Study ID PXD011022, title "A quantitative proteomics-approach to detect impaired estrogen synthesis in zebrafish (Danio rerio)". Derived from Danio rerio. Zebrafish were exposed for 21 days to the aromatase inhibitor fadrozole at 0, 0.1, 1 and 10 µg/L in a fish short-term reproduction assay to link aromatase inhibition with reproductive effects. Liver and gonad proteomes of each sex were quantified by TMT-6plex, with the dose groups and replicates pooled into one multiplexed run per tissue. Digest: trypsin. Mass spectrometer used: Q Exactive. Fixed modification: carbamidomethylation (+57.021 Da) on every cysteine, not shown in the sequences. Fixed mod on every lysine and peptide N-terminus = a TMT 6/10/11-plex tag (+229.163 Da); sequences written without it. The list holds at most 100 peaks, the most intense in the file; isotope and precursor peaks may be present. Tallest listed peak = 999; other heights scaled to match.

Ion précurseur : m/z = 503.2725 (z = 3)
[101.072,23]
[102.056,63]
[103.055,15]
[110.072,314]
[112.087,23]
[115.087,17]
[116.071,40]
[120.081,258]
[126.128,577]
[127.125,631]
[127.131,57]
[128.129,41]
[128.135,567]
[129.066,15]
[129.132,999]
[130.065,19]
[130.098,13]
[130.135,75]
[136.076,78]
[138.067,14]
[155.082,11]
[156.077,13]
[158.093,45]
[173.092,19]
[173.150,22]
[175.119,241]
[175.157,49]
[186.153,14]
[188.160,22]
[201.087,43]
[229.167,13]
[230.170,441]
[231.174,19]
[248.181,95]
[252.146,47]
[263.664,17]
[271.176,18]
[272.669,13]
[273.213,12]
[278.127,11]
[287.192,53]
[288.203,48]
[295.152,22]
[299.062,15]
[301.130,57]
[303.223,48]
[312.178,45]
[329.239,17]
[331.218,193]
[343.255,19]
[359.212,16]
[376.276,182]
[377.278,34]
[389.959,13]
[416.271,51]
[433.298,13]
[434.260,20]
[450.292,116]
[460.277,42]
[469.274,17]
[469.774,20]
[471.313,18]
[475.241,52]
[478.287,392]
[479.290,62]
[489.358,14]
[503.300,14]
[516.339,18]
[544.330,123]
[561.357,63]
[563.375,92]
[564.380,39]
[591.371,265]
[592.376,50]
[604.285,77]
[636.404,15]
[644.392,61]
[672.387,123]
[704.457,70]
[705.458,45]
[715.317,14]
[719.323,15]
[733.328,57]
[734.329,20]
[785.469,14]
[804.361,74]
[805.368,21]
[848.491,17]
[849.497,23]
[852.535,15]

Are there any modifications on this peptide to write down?
The answer is no.

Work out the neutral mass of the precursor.
Taking the proton mass 1.00728 off the m/z and then multiplying by 3 gives 1506.796 Da.

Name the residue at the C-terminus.
R = arginine.

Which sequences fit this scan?
TFLLAEEYHR - firm

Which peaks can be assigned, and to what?
102.06: immonium E, 110.07: immonium H, 112.09: immonium R-NH3, 120.08: immonium F, 126.13: reporter, 127.13: reporter, 127.13: reporter, 128.13: reporter, 128.14: reporter, 129.13: reporter, 130.14: reporter, 136.08: immonium Y, 158.09: y1-NH3, 173.09: internal-AE-CO, 175.12: y1, 201.09: internal-AE, 230.17: whole tag, 231.17: whole tag isotope, 295.15: y2-NH3, 301.13: internal-YH, 303.22: a1, 312.18: y2, 331.22: b1, 450.29: a2, 460.28: b2-H2O, 475.24: y3, 478.29: b2, 479.29: b2 isotope, 563.38: a3, 564.38: a3 isotope, 591.37: b3, 592.38: b3 isotope, 604.29: y4, 704.46: b4, 705.46: b4 isotope, 715.32: y5-H2O, 733.33: y5, 734.33: y5 isotope, 804.36: y6, 805.37: y6 isotope

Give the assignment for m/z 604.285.
That's y4 at m/z 604.285, in other words the last 4 residues (EYHR), charge 1+.